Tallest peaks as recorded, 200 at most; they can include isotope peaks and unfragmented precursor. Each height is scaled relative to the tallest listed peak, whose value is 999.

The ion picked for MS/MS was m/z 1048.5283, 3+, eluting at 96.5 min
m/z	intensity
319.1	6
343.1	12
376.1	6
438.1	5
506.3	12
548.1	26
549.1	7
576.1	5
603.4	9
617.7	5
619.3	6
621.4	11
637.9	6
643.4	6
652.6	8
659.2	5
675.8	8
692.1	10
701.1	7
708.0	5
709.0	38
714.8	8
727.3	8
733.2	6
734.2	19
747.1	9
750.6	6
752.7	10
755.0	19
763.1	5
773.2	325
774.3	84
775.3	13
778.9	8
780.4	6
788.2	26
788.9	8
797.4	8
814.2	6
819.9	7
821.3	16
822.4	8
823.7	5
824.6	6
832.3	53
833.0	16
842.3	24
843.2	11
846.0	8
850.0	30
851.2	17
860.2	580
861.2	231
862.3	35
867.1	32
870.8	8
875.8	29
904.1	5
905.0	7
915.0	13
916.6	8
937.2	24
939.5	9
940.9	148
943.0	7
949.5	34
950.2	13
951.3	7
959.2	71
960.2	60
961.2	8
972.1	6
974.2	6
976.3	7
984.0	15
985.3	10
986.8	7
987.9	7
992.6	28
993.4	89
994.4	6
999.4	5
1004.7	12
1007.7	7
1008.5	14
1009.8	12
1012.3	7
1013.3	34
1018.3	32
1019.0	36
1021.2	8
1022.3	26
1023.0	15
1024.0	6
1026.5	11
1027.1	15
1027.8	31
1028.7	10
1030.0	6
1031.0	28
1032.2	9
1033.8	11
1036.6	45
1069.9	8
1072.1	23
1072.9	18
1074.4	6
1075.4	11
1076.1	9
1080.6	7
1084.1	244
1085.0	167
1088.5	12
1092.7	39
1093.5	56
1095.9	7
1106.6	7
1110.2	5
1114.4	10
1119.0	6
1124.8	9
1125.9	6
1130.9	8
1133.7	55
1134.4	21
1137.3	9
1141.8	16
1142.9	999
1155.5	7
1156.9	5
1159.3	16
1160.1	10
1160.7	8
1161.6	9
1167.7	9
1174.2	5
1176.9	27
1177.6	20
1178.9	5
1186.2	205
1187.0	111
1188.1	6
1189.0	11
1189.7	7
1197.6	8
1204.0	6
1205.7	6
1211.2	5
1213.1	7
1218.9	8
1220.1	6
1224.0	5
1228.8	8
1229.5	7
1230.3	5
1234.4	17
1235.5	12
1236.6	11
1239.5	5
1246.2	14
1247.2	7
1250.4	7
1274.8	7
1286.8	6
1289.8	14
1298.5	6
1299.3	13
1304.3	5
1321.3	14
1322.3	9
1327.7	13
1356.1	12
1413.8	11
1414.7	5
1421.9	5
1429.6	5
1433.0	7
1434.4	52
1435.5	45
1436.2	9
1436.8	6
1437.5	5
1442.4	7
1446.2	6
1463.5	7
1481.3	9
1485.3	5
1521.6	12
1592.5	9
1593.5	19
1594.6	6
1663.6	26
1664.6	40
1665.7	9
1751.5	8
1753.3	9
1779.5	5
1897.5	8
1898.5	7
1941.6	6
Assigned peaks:
548.1,y6
549.1,y6 13C
773.2,y8
774.3,y8 13C
832.3,b14²⁺
842.3,y9-H2O
843.2,y9-H2O 13C
860.2,y9
861.2,y9 13C
867.1,b15-H2O²⁺
875.8,b15²⁺
940.9,b16-H2O²⁺ or b16-NH3²⁺
949.5,b16²⁺
959.2,y10
993.4,b17²⁺
1036.6,b18²⁺
1084.1,b19-H2O²⁺
1142.9,b20²⁺
1176.9,b21-H2O²⁺
1186.2,b21²⁺
1434.4,b11
1435.5,b11 13C
1663.6,b14
Assignment: (+229.16)-IYIDSPTNTSISAASFSSLVSPQGGDGSR
Probability correct: 99%
Other candidates: none
Calculated monoisotopic mass: 3142.5621 Da; Precursor error: +0.3 ppm; Bonds covered: 10 of 28; Organism: Mus musculus; Measured neutral mass: 3142.563 Da; Residues the ladder does not order: I1-I11, S12-A14, P22-Q23, G24-R29

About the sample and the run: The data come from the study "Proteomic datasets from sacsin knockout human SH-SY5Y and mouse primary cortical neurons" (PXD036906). Sample: Mus musculus. Proteins were proteolysed with trypsin. Fragmentation: CID. The fragment scans are low resolution (about ±0.5 m/z).